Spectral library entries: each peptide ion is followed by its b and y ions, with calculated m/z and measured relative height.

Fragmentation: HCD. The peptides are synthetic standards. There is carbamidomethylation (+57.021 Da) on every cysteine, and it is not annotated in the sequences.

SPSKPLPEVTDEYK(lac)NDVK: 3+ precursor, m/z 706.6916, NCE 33
1183.548=100 "y9"
836.451=96 "b8"
838.430=82 "y6"
1082.500=81 "y8"
675.367=63 "y5"
475.251=51 "y4"
967.473=50 "y7"
610.356=49 "b6"
147.113=38 "y1"
246.181=37 "y2"
935.520=35 "b9"
418.729=28 "b8 2+"
185.092=25 "b2"
400.219=20 "b4"
361.208=14 "y3"
1282.616=13 "y10"
468.263=13 "b9 2+"
272.124=10 "b3"
1151.594=10 "b11"
354.208=9 "b7 2+"
1280.637=7 "b12"
419.719=7 "y6 2+"
1443.700=6 "b13"
754.859=6 "y12 2+"
576.301=6 "b11 2+"
1036.567=6 "b10"
518.787=5 "b10 2+"
484.240=5 "y7 2+"
1411.659=5 "y11"

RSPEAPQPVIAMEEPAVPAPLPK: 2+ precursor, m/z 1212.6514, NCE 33
244.166=100 "y2"
622.392=84 "y6"
454.302=60 "y4"
1802.911=49 "b17"
1535.752=35 "b14"
766.384=19 "b7"
1075.589=17 "b10"
1971.000=15 "b19"
1406.710=14 "b13"
889.551=13 "y9"
470.236=12 "b4"
573.817=12 "b11 2+"
1146.627=12 "b11"
1703.842=11 "b16"
962.505=9 "b9"
541.273=9 "b5"
1277.667=8 "b12"
768.380=7 "b14 2+"
147.113=7 "y1"
703.858=6 "b13 2+"
1147.636=6 "y11"
721.461=6 "y7"
1278.676=6 "y12"
525.340=6 "y5"
852.425=5 "b16 2+"
574.322=5 "y11 2+"
639.337=4 "b12 2+"
901.959=4 "b17 2+"
357.250=3 "y3"
1349.713=3 "y13"
244.140=3 "b2"
816.906=3 "b15 2+"
1018.593=2 "y10"
639.842=2 "y12 2+"
1658.919=2 "y16"
986.004=2 "b19 2+"
1462.797=1 "y14"
1884.030=1 "y18"
1955.067=1 "y19"
1632.805=1 "b15"
1091.072=1 "b21 2+"

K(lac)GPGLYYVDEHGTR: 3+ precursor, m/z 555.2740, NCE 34
976.448=100 "y8"
714.317=90 "y6"
813.385=77 "y7"
1139.512=72 "y9"
175.119=59 "y1"
599.290=45 "y5"
470.247=44 "y4"
333.188=40 "y3"
258.145=35 "b2"
703.839=24 "y12 2+"
570.259=21 "y9 2+"
655.312=21 "y11 2+"
407.196=19 "y7 2+"
1309.617=18 "y11"
525.303=17 "b5"
688.366=17 "b6"
235.627=15 "y4 2+"
732.349=14 "y13 2+"
357.662=10 "y6 2+"
412.219=9 "b4"
488.728=9 "y8 2+"
300.148=8 "y5 2+"
355.198=7 "b3"